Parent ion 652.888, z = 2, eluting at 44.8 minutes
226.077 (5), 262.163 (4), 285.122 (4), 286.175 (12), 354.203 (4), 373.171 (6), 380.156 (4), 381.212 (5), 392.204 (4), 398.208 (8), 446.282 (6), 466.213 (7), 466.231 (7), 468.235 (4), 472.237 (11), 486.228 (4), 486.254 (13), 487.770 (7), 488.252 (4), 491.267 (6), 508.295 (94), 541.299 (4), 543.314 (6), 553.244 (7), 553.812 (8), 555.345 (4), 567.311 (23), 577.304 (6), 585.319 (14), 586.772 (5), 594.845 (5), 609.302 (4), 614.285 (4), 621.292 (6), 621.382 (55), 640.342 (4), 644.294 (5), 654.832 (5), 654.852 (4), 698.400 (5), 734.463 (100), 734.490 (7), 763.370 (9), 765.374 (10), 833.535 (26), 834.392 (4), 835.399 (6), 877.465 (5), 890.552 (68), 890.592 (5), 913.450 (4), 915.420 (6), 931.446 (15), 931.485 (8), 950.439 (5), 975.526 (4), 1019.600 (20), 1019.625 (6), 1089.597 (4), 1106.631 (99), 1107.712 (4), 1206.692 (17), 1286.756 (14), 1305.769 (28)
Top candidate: VVSEGVLIPVHR
Posterior probability: 0.99
Other candidates: none close
PTMs: none; Backbone bonds with an ion: 7 of 11; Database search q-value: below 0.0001
Assigned peaks: 286.18 = b3+; 373.17 = int VSEG; 472.24 = b5+; 491.27 = y4-NH3+; 508.30 = y4+; 553.81 = y10++; 594.85 = y11-NH3++; 621.38 = y5+; 734.46 = y6+; 833.54 = y7+; 890.55 = y8+; 1019.60 = y9+; 1089.60 = y10-NH3+; 1106.63 = y10+

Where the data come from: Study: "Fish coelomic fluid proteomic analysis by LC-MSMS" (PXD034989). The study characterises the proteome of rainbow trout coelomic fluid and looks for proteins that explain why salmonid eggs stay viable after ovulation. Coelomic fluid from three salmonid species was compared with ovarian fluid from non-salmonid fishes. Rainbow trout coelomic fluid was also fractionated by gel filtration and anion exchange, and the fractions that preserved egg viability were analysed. Protein digestion was performed with trypsin. MS used: timsTOF Pro.